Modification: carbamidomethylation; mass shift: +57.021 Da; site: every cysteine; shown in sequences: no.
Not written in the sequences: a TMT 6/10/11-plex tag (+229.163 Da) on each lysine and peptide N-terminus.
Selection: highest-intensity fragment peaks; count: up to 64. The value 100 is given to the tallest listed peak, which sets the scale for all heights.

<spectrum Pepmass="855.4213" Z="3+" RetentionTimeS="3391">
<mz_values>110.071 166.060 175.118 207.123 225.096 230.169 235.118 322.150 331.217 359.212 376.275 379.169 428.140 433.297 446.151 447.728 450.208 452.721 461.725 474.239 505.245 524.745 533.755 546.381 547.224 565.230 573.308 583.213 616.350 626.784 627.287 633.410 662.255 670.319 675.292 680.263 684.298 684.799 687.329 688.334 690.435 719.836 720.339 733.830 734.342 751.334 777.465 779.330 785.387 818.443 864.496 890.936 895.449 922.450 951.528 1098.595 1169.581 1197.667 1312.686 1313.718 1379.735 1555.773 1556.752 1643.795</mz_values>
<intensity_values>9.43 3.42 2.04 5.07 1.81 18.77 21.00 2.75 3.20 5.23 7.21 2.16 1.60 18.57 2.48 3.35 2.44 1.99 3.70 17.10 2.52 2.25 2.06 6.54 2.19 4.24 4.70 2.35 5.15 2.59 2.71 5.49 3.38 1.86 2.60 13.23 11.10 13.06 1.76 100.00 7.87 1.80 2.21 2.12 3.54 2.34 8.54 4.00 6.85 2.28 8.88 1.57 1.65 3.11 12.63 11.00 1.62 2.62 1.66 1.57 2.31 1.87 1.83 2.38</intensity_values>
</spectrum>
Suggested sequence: EDVDPHSGADDVFSSSGSLGK - firm, 99%
Modifications: only the fixed ones; Molecular formula: C103[13C]8H172N26[15N]2O41; Monoisotopic mass: 2563.2444 Da; Precursor mass error: -0.9 ppm; Explained intensity: 82%; Backbone bonds with an ion: 19 of 20; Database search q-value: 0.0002; Observed mass: 2563.242 Da; Stretches of unproven order: A9-D10
Assignments: 376.275 (y1), 433.297 (y2), 546.381 (y3), 633.410 (y4), 690.435 (y5), 777.465 (y6), 864.496 (y7), 951.528 (y8), 1098.595 (y9), 1197.667 (y10), 1312.686 (y11), 1555.773 (y14), 359.212 (b1), 474.239 (b2), 573.308 (b3), 688.334 (b4), 785.387 (b5), 922.450 (b6), 461.725 (b6²⁺), 505.245 (b7²⁺), 533.755 (b8²⁺), 626.784 (b10²⁺), 684.298 (b11²⁺), 733.830 (b12²⁺), 670.319 (b4-H2O), 452.721 (b6-H2O²⁺), 524.745 (b8-H2O²⁺), 675.292 (b11-H2O²⁺), 331.217 (a1), 207.123 (int. PH-CO), 225.096 (int. HS), 235.118 (int. PH), 322.150 (int. PHS), 379.169 (int. PHSG), 450.208 (int. PHSGA), 110.071 (Imm-H), 230.169 (intact tag), 627.287 (b10²⁺ M+1), 684.799 (b11²⁺ M+1)

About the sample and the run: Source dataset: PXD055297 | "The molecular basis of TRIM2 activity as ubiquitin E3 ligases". Species in the dataset: Homo sapiens and Mus musculus. Lysis, reduction/alkylation, SP3 trypsin digestion, TMT isobaric labelling, pooling, offline high pH reversed-phase fractionation; nanoLC C18 with DDA on Orbitrap Fusion Lumos, positive mode. Recorded for this sample: method: TMT isobaric labelling, high pH reversed-phase fractionation, nanoLC-MS/MS DDA; fraction: fraction 7. Digested with trypsin. MS2 fragmentation method: HCD.